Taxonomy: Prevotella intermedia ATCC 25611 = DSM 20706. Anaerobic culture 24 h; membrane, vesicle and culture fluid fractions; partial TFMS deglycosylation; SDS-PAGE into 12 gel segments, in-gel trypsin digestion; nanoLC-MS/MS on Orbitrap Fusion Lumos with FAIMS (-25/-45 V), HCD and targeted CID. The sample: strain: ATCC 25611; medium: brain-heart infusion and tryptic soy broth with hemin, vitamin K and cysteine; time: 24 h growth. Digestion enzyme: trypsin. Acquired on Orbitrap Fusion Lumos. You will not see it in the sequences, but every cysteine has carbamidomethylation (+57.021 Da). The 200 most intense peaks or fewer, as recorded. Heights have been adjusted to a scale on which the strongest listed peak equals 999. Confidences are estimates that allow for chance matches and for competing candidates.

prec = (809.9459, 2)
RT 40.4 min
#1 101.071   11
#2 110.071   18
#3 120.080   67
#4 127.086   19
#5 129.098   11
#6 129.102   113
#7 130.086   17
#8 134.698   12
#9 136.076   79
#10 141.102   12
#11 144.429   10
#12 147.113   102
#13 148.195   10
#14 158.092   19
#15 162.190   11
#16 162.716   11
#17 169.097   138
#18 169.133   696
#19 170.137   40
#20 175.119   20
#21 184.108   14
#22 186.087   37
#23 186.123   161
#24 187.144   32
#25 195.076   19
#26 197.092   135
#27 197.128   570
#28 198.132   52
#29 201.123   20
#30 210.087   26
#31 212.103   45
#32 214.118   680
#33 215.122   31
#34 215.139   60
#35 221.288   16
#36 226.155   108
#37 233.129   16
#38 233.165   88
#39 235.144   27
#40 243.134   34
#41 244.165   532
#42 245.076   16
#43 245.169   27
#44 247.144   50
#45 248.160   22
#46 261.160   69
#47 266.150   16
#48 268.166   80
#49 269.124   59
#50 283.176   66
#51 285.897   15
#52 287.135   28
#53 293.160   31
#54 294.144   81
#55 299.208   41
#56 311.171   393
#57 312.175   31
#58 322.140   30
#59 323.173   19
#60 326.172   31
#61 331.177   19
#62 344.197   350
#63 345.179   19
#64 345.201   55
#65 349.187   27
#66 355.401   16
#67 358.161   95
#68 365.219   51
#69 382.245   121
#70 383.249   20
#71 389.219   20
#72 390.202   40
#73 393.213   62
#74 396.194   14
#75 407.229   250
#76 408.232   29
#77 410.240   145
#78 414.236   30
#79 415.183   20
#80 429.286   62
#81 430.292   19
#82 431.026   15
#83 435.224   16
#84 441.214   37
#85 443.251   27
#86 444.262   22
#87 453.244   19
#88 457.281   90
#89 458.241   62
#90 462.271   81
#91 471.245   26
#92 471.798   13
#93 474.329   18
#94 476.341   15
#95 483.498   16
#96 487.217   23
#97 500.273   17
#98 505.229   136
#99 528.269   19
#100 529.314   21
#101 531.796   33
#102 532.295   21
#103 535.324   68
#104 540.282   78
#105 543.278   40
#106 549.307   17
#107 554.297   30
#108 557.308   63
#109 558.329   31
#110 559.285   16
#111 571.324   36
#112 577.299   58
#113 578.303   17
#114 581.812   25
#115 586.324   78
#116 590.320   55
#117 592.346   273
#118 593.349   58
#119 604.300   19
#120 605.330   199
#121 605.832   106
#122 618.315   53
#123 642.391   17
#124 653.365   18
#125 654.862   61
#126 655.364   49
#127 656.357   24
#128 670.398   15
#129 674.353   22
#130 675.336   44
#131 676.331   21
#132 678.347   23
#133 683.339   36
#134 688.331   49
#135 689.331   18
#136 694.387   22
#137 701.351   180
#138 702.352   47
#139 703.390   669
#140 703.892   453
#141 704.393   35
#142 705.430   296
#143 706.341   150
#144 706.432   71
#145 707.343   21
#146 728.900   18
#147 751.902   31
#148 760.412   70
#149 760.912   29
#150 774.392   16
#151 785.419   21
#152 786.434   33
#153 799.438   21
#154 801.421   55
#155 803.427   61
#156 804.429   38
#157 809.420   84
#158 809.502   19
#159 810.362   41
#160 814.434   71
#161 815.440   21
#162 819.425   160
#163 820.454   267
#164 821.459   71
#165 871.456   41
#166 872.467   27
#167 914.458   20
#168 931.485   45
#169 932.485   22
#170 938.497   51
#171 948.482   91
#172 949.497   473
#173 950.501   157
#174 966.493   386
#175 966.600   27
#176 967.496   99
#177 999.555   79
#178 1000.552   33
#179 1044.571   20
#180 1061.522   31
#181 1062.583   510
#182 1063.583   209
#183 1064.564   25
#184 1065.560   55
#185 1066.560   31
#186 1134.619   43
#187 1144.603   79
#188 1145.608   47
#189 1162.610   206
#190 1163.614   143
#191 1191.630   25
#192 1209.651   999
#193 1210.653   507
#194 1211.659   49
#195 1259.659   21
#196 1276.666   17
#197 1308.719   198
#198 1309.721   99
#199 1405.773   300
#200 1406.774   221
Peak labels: [(120.080, "imm F"), (129.102, "y1-H2O"), (130.086, "y1-NH3"), (136.076, "imm Y"), (147.113, "y1"), (169.133, "internal PV-CO"), (170.137, "internal PV-CO iso1"), (184.108, "internal NP-CO"), (186.123, "a2"), (197.092, "b2-NH3"), (197.128, "internal PV"), (198.132, "internal PV iso1"), (212.103, "internal NP"), (214.118, "b2"), (215.122, "b2 iso1"), (215.139, "internal LE-CO"), (226.155, "y2-H2O"), (233.165, "internal FL-CO"), (243.134, "internal LE"), (244.165, "y2"), (245.076, "internal ED"), (245.169, "y2 iso1"), (247.144, "internal VF"), (261.160, "internal FL"), (283.176, "a3"), (293.160, "b3-H2O"), (294.144, "b3-NH3"), (299.208, "internal IGK"), (311.171, "b3"), (312.175, "b3 iso1"), (344.197, "internal PVF"), (345.201, "internal PVF iso1"), (349.187, "internal GKY"), (358.161, "internal LED"), (382.245, "a4"), (383.249, "a4 iso1"), (389.219, "y3-H2O"), (390.202, "y3-NH3"), (393.213, "b4-NH3"), (407.229, "y3"), (408.232, "y3 iso1"), (410.240, "b4"), (414.236, "internal DIGK"), (415.183, "internal EDIG"), (457.281, "internal PVFL"), (458.241, "internal NPVF"), (462.271, "internal IGKY"), (471.245, "internal LEDI"), (505.229, "internal FLED"), (529.314, "a5"), (531.796, "y9 2+"), (532.295, "y9 2+ iso1"), (535.324, "y4"), (540.282, "b5-NH3"), (557.308, "b5"), (586.324, "internal PVFLE"), (592.346, "y5"), (593.349, "y5 iso1"), (605.330, "y10 2+"), (605.832, "y10 2+ iso1"), (653.365, "b6-NH3"), (654.862, "y11 2+"), (655.364, "y11 2+ iso1"), (670.398, "b6"), (694.387, "y12-H2O 2+"), (701.351, "internal PVFLED"), (702.352, "internal PVFLED iso1"), (703.390, "y12 2+"), (703.892, "y12 2+ iso1"), (704.393, "y12 2+ iso2"), (705.430, "y6"), (706.432, "y6 iso1"), (751.902, "y13-NH3 2+"), (760.412, "y13 2+"), (760.912, "y13 2+ iso1"), (799.438, "b7"), (803.427, "y7-NH3"), (804.429, "y7-NH3 iso1"), (820.454, "y7"), (821.459, "y7 iso1"), (914.458, "b8"), (931.485, "y8-H2O"), (932.485, "y8-H2O iso1"), (949.497, "y8"), (950.501, "y8 iso1"), (1044.571, "y9-H2O"), (1062.583, "y9"), (1063.583, "y9 iso1"), (1191.630, "y10-H2O"), (1209.651, "y10"), (1210.653, "y10 iso1"), (1211.659, "y10 iso2"), (1308.719, "y11"), (1309.721, "y11 iso1"), (1405.773, "y12"), (1406.774, "y12 iso1")]
Putative peptide: VNPVFLEDIGKYPK
Probability: 99%
Molecular formula: C77H119N17O21; Precursor mass error: +0.4 ppm; Backbone bonds with an ion: 13 of 13; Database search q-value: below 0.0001; From protein: TetR family transcriptional regulator (CTM53_11060, A0AAJ3RPA5); Taxon: Prevotella intermedia; Measured neutral mass: 1617.877 Da; Stretches of unproven order: none